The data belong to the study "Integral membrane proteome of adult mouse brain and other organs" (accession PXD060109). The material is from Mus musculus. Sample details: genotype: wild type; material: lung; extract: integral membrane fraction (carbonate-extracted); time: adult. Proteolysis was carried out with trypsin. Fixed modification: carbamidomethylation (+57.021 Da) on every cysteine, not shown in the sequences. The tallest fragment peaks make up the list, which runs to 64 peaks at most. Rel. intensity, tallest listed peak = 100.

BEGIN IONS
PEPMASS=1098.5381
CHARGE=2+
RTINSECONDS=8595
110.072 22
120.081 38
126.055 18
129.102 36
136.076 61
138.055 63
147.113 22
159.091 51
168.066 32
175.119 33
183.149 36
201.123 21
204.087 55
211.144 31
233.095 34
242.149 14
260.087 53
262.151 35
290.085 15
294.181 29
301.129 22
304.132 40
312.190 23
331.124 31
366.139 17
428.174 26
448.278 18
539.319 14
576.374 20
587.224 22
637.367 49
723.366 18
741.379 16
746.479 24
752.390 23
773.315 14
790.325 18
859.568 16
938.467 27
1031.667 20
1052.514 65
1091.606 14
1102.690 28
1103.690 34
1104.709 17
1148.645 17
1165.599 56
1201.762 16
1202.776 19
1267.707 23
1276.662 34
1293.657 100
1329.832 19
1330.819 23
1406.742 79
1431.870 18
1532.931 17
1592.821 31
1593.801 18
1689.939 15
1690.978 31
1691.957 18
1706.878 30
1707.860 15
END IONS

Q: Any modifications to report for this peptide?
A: None.

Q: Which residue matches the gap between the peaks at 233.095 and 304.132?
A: A residue mass of 71.037, that of alanine (A), matches the observed gap of 71.037.

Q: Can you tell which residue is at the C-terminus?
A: R, arginine.

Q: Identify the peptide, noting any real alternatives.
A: TMAWNWIQLNWDYLVSR
Chance of being right: 99%

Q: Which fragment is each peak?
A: 136.076 (Imm-Y); 159.091 (Imm-W); 175.119 (y1); 233.095 (b2); 242.149 (int IQ); 262.151 (y2); 301.129 (int WN); 304.132 (b3); 587.224 (b5-17); 637.367 (y5); 752.390 (y6); 773.315 (b6-17); 938.467 (y7); 1052.514 (y8); 1165.599 (y9); 1293.657 (y10); 1406.742 (y11); 1592.821 (y12); 1706.878 (y13)

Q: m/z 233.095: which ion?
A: Ion: b2. m/z: 233.095. Corresponds to the first 2 residues (TM), charge 1+.

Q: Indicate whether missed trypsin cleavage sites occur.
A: It has none.